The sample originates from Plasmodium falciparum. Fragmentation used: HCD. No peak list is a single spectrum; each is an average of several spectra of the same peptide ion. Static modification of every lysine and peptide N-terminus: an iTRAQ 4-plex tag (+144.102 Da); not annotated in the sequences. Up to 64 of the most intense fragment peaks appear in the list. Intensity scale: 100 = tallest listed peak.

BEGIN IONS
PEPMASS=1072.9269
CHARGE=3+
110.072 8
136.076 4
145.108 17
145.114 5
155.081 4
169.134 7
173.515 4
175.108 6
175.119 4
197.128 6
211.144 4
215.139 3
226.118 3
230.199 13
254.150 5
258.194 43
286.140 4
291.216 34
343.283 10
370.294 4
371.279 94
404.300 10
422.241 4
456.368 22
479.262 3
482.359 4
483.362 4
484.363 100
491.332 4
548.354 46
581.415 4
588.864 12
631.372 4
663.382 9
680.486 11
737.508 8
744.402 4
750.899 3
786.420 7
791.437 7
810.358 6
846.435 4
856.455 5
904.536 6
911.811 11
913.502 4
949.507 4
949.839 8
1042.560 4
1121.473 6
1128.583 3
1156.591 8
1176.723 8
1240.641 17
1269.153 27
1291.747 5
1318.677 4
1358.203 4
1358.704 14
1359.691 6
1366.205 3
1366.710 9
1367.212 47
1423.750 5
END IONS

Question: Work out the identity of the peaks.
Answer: 291.216 = y1 +K, 404.300 = y2 +I, 491.332 = y3 +S, 548.354 = y4 +G, 663.382 = y5 +D, 791.437 = y6 +Q, 1176.723 = y8 +KL, 588.864 = y8^2, 1291.747 = y9 +D, 856.455 = y12^2 +EQY, 1042.560 = y15^2 +QML, 1156.591 = y18^2 +GGN, 1240.641 = y20^2 +PA, 1269.153 = y21^2 +G, 1318.677 = y22^2 +V, 1367.212 = y23^2 +P, 911.811 = y23^3, 1423.750 = y24^2 +L, 949.507 = y24^3, 258.194 = b1 +L, 371.279 = b2 +I, 484.363 = b3 +L, 581.415 = b4 +P, 680.486 = b5 +V, 737.508 = b6 +G, 1358.203 = y23-18^2, 1358.704 = y23-17^2, 230.199 = a1, 343.283 = a2, 456.368 = a3, 155.081 = int GP, 169.134 = int PV-28, 197.128 = int PV, 211.144 = int LP, 226.118 = int GPA, 254.150 = int PVG, 422.241 = int PVGPA, 479.262 = int PVGPAG, 136.076 = imm. Y, 145.108 = intact tag, 949.839 = y24^3+i

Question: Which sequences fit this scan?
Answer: LILPVGPAGGNQMLEQYDKLQDGSIK (confidence 99%)